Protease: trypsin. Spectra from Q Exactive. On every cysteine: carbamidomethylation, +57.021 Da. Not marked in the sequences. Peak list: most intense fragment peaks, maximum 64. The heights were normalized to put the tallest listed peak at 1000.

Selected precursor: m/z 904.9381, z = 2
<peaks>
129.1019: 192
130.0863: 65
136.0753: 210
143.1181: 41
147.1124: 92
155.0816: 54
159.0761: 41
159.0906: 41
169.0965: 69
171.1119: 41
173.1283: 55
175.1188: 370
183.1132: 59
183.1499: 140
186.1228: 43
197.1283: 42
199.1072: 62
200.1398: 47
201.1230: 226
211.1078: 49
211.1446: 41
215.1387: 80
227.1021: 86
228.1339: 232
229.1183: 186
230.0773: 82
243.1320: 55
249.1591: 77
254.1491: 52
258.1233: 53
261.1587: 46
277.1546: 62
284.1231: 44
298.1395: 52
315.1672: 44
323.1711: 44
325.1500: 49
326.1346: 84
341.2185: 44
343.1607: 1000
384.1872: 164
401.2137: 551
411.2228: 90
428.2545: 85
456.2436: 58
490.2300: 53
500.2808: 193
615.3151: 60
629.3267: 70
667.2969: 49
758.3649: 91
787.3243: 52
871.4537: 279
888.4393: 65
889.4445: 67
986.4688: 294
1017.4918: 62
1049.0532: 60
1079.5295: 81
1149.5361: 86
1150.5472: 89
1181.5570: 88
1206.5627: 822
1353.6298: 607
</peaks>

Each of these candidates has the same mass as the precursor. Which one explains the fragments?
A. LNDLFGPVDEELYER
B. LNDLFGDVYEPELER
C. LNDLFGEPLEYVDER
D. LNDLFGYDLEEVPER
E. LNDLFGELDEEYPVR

Answer D: LNDLFGYDLEEVPER. b and y ions matched: 7 for A, 7 for B, 7 for C, 13 for D and 8 for E.

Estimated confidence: 0.99
Identified fragments: 136.0753 -> imm. Y; 175.1188 -> y1; 197.1283 -> int(VP); 199.1072 -> int(PE-CO); 200.1398 -> a2; 201.1230 -> int(DL-CO); 211.1078 -> b2-NH3; 215.1387 -> int(LE-CO); 227.1021 -> int(PE); 228.1339 -> b2; 229.1183 -> int(DL); 230.0773 -> int(ND); 243.1320 -> int(LE); 261.1587 -> int(LF); 315.1672 -> a3; 325.1500 -> b3-H2O; 326.1346 -> b3-NH3; 343.1607 -> b3; 384.1872 -> y3-NH3; 401.2137 -> y3; 456.2436 -> b4; 490.2300 -> int(NDLF); 500.2808 -> y4; 629.3267 -> y5; 758.3649 -> y6; 871.4537 -> y7; 986.4688 -> y8; 1149.5361 -> y9; 1150.5472 -> y9 iso1; 1206.5627 -> y10; 1353.6298 -> y11